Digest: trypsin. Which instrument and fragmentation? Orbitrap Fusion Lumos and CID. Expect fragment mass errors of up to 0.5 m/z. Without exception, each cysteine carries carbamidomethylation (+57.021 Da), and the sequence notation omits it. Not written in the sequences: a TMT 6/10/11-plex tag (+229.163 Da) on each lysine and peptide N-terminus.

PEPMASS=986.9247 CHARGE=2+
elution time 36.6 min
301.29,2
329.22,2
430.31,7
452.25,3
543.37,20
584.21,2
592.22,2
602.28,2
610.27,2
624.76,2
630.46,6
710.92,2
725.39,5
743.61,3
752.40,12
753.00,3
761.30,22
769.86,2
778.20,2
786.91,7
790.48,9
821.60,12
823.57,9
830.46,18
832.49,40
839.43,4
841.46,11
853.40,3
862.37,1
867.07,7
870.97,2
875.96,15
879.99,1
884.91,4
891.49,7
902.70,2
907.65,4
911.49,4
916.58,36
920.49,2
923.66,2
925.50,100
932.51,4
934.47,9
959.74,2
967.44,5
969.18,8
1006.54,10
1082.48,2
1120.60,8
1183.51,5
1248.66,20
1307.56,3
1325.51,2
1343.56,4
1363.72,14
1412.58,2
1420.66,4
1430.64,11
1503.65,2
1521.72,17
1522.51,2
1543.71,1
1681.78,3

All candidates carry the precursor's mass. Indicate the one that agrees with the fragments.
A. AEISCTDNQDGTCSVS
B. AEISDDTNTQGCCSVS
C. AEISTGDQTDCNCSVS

AEISCTDNQDGTCSVS, labeled A. b and y ions matched to peaks: 23 for A, 10 for B and 11 for C.

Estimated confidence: 99%
Fragment ions: 301.29 -> b1, 430.31 -> b2, 452.25 -> y4, 543.37 -> b3, 610.27 -> y6, 630.46 -> b4, 725.39 -> y7, 790.48 -> b5, 853.40 -> y8, 891.49 -> b6, 967.44 -> y9, 1006.54 -> b7, 1082.48 -> y10, 1120.60 -> b8, 1183.51 -> y11, 1248.66 -> b9, 1325.51 -> y12-H2O, 1343.56 -> y12, 1363.72 -> b10, 1412.58 -> y13-H2O, 1420.66 -> b11, 1430.64 -> y13, 1521.72 -> b12, 1681.78 -> b13